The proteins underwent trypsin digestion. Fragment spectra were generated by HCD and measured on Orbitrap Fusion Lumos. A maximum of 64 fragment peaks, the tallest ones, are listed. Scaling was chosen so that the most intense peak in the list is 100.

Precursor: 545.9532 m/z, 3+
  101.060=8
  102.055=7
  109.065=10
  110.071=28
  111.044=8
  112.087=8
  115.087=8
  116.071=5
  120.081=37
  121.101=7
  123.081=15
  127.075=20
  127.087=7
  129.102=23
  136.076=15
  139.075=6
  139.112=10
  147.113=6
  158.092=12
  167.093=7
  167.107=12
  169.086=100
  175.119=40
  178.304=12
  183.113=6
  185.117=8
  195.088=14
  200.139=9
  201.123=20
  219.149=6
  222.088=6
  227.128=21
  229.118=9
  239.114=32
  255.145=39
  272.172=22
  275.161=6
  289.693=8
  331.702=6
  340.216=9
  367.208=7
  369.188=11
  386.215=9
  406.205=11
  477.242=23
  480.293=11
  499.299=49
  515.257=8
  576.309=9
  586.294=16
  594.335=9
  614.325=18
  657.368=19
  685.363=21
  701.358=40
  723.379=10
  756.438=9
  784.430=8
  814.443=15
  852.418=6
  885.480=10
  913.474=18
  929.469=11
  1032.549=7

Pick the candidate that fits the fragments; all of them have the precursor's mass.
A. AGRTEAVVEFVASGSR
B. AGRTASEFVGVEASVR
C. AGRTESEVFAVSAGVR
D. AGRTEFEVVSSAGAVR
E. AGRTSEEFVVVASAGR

Answer: A

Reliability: 0.99
Fragment matches: y1 = 175.119, y4 = 406.205, y5 = 477.242, y6 = 576.309, y7 = 723.379, y8 = 852.418, b4 = 386.215, b5 = 515.257, b6 = 586.294, b7 = 685.363, b8 = 784.430, b9 = 913.474, y1-NH3 = 158.092, y10-H2O = 1032.549, b4-NH3 = 369.188, a7 = 657.368, a8 = 756.438, a9 = 885.480, immonium E = 102.055, immonium R-NH3 = 112.087, immonium F = 120.081
Looks chimeric with: THKINIDISDLNPR (3+, m/z 545.97): b2 = 239.114, y2 = 272.172, b3 = 367.208, b4 = 480.293, y4 = 499.299, b5 = 594.335, y5 = 614.325, y6 = 701.358, y7 = 814.443, y8 = 929.469